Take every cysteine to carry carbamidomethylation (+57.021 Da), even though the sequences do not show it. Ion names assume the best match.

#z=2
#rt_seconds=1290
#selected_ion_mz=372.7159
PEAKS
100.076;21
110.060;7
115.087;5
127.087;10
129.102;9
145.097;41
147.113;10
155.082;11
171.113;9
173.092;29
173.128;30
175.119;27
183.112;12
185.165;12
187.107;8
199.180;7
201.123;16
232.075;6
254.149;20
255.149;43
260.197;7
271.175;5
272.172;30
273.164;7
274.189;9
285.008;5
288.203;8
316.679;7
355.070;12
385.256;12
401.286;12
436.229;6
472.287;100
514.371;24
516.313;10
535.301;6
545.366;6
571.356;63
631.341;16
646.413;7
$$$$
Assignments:
mz,ion
129.102,y1-H2O
147.113,y1
201.123,a2
260.197,y2
516.313,y5
631.341,y6
Candidate: LDGQALK
Posterior probability: 55%
Alternative assignments: VAQDALK, probability 20%; other, probability 25%
Different peptides fit this precursor.

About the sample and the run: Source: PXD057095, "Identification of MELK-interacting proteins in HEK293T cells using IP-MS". Sample organism: Homo sapiens. Recorded for this sample: strain: HEK293T; material: cell lysate; extract: anti-FLAG immunoprecipitate, 3×FLAG peptide eluate; time: 48 h after transfection. The protease used was trypsin. Mass spectrometer: Q Exactive HF. Fragmentation method: HCD.